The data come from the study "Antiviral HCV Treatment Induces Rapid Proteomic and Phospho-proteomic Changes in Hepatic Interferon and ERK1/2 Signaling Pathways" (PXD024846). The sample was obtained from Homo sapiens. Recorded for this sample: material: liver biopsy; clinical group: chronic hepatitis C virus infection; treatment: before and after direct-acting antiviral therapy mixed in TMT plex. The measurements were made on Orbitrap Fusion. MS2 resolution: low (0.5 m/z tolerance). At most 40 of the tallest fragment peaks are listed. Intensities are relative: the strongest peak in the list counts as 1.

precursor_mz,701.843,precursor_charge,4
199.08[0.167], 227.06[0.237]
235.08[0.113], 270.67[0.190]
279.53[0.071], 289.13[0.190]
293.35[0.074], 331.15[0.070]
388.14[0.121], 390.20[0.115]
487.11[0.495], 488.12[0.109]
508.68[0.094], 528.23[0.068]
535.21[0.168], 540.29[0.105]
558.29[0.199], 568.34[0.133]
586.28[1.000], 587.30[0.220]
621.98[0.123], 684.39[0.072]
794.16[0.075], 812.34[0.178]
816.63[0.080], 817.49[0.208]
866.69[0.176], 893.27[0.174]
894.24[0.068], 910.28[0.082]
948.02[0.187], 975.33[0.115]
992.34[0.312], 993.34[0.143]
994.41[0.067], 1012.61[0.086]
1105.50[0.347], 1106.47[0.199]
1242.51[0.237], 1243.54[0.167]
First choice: (tmt)-TS(ph)SVPEYVYNLHLVENDFVGGR 0.50; or (tmt)-TSS(ph)VPEYVYNLHLVENDFVGGR 0.40; or (tmt)-T(ph)SSVPEYVYNLHLVENDFVGGR 0.10
The site of the modification is ambiguous.
From protein: Plakophilin-2 (PKP2, Q99959)
Location: 80-101
Organism: Homo sapiens
Measured neutral mass: 2803.343 Da
Matched peaks for the leading candidate:
mz,ion
289.13,y3+
331.15,b1+
388.14,y4+
487.11,b3-H3PO4+
488.12,b3-H3PO4+ M+1
535.21,y5+
586.28,b4-H3PO4+
587.30,b4-H3PO4+ M+1
621.98,y11++
684.39,b4+
812.34,b6-H3PO4+
866.69,y15++
893.27,y8+
894.24,y8+ M+1
910.28,b6+
948.02,y16++
975.33,y9-NH3+ or b7-H3PO4+
992.34,y9+
993.34,y9+ M+1
1012.61,y17++
1105.50,y10+
1106.47,y10+ M+1
1242.51,y11+
1243.54,y11+ M+1